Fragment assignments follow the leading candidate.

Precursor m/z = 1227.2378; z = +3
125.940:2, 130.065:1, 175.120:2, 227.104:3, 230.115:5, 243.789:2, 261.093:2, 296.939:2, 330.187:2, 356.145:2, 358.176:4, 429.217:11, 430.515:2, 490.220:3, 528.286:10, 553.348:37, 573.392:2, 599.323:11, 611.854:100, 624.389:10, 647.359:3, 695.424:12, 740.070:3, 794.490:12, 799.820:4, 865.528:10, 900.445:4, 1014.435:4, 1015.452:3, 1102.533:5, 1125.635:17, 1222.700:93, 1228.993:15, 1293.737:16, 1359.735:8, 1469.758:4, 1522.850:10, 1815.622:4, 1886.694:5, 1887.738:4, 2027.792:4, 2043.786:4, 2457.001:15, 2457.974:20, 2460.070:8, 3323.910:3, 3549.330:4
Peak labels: 175.120 (y1), 553.348 (y5), 624.389 (y6), 695.424 (y7), 794.490 (y8), 865.528 (y9), 1125.635 (y11), 1222.700 (y12), 611.854 (y12++), 1293.737 (y13), 1522.850 (y15), 1886.694 (b18), 227.104 (int(PE)), 230.115 (int(TQ)), 356.145 (int(PEE)), 358.176 (int(PPY)), 429.217 (int(APPY)), 528.286 (int(PPYAV)), 599.323 (int(PPYAVA))
Match: EWDPEEGEGGYHGDEGAAGTITQAPPYAVAAPPLAR
Match probability: 0.90
Modified residues: none; Calculated mass: 3678.6863 Da; Mass error: +1.4 ppm; Bonds covered: 11 of 35; Protein: Cdc42 effector protein 4 (CDC42EP4, Q9H3Q1); Location: 229-264; Organism: Homo sapiens; Measured neutral mass: 3678.692 Da; Order not fixed by the main ion series: E1-A18, G19-I21, T22-Q23, P26-Y27, P32-A35

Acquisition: Sampled organism(s): Homo sapiens. Dissociation method: HCD.